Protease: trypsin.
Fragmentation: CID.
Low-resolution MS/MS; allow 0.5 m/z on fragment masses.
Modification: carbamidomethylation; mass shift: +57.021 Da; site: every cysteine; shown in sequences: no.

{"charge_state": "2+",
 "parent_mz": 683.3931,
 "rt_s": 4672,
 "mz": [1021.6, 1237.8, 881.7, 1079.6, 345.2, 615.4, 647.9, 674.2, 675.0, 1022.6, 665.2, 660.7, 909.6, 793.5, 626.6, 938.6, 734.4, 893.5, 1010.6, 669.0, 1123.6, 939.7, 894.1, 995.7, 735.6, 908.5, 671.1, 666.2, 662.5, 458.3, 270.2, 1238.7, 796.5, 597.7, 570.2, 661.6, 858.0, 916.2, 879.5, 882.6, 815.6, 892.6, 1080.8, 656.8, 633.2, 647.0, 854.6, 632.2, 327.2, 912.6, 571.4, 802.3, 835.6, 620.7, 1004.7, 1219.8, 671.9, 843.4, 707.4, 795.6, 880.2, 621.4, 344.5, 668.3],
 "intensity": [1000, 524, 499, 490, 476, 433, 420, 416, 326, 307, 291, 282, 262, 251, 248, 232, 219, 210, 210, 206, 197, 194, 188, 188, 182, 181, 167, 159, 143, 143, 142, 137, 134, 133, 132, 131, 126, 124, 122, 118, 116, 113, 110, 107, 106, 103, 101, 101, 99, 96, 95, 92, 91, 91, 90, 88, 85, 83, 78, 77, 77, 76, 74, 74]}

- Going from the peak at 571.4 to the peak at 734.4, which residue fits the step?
  Peak-to-peak difference 163.0; matches tyrosine (Y), residue mass 163.1.

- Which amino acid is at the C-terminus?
  Residue: lysine (K).

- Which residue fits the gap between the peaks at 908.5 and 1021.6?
  The peaks are 113.1 apart, matching leucine or isoleucine (L/I) with residue mass 113.1.

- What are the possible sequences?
  KNIEFYLIPTK
Probability correct: 99%

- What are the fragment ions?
  345.2 y3 | 458.3 y4 | 571.4 y5 | 734.4 y6 | 881.7 y7 | 1010.6 y8 | 1123.6 y9 | 1237.8 y10 | 632.2 b5 | 908.5 b7 | 1021.6 b8 | 327.2 y3-H2O | 674.2 parent-H2O(2+) | 882.6 y7 isotope | 1022.6 b8 isotope | 1238.7 y10 isotope

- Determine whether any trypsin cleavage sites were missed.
  1, C-terminal to K1.

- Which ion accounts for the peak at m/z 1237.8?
  m/z 1237.8 is assigned as y10, that is, the last 10 residues (NIEFYLIPTK), charge 1+.

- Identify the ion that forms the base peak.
  The ion b8 accounts for m/z 1021.6: the first 8 residues (KNIEFYLI), charge 1+.